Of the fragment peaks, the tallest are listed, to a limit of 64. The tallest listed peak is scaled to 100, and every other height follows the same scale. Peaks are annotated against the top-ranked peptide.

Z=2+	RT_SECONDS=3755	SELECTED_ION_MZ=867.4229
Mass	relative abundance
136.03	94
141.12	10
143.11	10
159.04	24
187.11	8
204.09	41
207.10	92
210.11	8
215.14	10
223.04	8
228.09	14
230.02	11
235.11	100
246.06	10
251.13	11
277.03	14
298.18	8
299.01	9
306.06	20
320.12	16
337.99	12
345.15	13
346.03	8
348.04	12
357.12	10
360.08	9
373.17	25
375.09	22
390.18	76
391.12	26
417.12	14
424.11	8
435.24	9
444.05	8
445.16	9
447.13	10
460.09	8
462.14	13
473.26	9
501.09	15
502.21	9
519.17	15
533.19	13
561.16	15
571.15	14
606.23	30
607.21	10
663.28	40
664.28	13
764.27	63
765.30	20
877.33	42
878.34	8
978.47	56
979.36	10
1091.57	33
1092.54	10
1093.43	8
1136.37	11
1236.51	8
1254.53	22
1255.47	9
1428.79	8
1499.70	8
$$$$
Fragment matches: no assignments
Interpretation: no confident match
Neutral mass: 1732.831 Da

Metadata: Protease for the digest: trypsin. Fragmentation mode: HCD. MS2 resolution: low (0.5 m/z tolerance).